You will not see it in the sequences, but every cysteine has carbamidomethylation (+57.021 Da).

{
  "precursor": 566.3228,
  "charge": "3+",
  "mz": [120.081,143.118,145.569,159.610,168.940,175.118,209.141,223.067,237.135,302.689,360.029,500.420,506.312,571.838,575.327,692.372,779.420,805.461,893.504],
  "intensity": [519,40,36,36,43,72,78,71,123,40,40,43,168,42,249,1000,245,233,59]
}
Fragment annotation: y1 +R 175.118; y4 +FAI 506.312; y6 +GE 692.372; y7 +L 805.461; b2 +HV 237.135; b6 575.327; b8 +FG 779.420; a2 209.141; imm. F 120.081
Call: HVPGALFGILGEFAIR
Confidence: 90%
Lower-ranked matches: -
Modified residues: none
Elemental formula: C81H125N21O19
Calculated mass: 1695.9461 Da
Explained intensity: 86%
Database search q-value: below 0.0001
Source protein: prephenate dehydratase (pheA, A0A060HN54)
Position in protein: 208-223
Species: Nitrososphaera viennensis
Residues the ladder does not order: H1-V2, P3-L6, F7-G8, G11-E12, F13-I15

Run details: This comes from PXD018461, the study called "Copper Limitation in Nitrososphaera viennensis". The sample is from Nitrososphaera viennensis EN76. Sample details: strain: EN76; material: cells; treatment: copper limitation (TETA chelator); time: 13 days; extract: TRIzol protein extract. The peptides result from digestion with trypsin. Acquired on Q Exactive Plus. Fragments with a clear isotope pattern were recalculated as singly charged ions.